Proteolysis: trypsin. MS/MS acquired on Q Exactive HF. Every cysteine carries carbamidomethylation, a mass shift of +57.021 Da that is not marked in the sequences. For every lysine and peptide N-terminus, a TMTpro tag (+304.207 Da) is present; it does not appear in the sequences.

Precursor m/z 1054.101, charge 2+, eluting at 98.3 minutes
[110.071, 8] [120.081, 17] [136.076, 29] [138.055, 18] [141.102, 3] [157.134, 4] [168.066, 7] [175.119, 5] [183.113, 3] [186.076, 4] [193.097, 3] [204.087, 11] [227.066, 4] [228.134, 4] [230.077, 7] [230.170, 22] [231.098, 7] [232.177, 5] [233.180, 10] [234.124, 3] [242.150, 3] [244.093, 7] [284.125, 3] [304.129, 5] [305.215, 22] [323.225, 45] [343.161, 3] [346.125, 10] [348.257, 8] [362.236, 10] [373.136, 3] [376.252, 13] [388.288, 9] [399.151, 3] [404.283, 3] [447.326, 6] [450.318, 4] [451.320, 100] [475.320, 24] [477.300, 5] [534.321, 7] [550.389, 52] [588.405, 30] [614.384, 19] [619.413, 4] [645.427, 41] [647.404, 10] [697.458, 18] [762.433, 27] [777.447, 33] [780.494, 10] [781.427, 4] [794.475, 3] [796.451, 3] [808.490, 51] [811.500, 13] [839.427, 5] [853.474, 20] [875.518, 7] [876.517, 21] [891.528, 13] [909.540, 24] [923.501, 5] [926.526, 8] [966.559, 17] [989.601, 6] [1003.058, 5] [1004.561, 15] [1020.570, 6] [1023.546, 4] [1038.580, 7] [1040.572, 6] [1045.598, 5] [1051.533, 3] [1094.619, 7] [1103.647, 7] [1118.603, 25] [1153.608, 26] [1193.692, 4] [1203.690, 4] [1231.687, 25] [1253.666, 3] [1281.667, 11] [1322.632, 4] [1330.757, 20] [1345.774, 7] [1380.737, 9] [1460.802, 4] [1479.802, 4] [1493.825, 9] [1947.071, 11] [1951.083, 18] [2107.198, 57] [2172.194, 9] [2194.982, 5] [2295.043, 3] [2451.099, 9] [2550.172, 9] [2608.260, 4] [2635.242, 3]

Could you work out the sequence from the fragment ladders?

The precursor has m/z 1054.101 and charge 2+, which gives a neutral mass of 2106.187 Da.

y-ion ladder, read starting at the C-terminus, from H2O plus a proton (19.018):
y1 451.320: +432.302 = K(+304.21)
y2 614.384: +163.064 = Y
y3 777.447: +163.063 = Y
y4 876.517: +99.070 = V
y5 989.601: +113.084 = L/I
y6 1103.647: +114.046 = N
y8 1345.774: +242.127 = a gap, perhaps E + L/I
y9 1460.802: +115.028 = D
Difference between MH+ and the last y ion: 646.39 = a gap, perhaps R + W, after taking off the terminal +304.21

b ions in order from the N-terminus, measured from a proton (1.007):
b1 376.252: +375.245 = A with the terminal +304.21
b2 477.300: +101.048 = T
b3 534.321: +57.021 = G
b4 647.404: +113.083 = L/I
b5 762.433: +115.029 = D
b6 875.518: +113.085 = L/I
b7 1004.561: +129.043 = E
b8 1118.603: +114.042 = N
b9 1231.687: +113.084 = L/I
b10 1330.757: +99.070 = V
b11 1493.825: +163.068 = Y
Mass difference, last b ion to MH+ minus H2O: 595.36 = a gap, perhaps K(+304.21) + Y

Matched to ATGIDLENIVYYK, 2106.186 Da calc. These steps cannot tell L from I.

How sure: 99%
Annotated peaks: 451.320 y1; 2107.198 p; 777.447 y3; 136.076 imm(Y); 762.433 b5; 1231.687 b9; 1118.603 b8; 305.215 intact tag; 876.517 y4; 1330.757 b10; 614.384 y2; 1004.561 b7; 376.252 b1; 647.404 b4; 1493.825 b11; 348.257 a1; 875.518 b6; 1103.647 y6; 534.321 b3; 1345.774 y8; 989.601 y5; 477.300 b2; 1045.598 p-NH3++; 1203.690 a9; 1460.802 y9; 619.413 a4